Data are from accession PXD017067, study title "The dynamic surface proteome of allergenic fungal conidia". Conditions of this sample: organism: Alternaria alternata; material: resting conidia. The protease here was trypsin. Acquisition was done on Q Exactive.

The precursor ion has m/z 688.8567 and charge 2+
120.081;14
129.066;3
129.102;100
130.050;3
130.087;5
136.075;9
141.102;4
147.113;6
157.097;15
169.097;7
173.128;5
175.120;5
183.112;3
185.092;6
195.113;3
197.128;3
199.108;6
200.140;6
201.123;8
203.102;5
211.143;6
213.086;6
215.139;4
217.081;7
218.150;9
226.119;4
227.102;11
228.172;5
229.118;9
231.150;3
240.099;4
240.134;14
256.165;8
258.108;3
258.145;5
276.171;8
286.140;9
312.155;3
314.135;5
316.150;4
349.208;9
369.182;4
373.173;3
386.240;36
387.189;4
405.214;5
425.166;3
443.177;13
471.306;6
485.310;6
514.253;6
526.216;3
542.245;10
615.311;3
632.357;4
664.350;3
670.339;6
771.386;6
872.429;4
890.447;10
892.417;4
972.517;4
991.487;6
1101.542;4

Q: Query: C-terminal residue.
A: Lysine [K].

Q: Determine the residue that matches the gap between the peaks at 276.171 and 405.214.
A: The separation is 129.043, consistent with glutamate (E) at residue mass 129.043.

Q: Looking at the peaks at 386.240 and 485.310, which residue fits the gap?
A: A residue mass of 99.068, that of valine (V), matches the observed gap of 99.070.

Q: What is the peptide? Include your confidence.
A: FKEDGSLDVPAAK, probability 99%

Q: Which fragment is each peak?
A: y1-H2O 129.102 | y4 386.240 | imm. F 120.081 | internal PAA 240.134 | y2 218.150 | y2-NH3 201.123 | b2 276.171 | y5 485.310 | y2-H2O 200.140 | y1 147.113 | y1-NH3 130.087 | internal GSL 258.145 | b3 405.214 | internal SLD 316.150 | y11 1101.542 | internal DVP 312.155 | internal KED 373.173

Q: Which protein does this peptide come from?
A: Altered inheritance of mitochondria protein 21 (AA0117_g832, A0A177DWN0, Alternaria alternata), residues 852 to 864.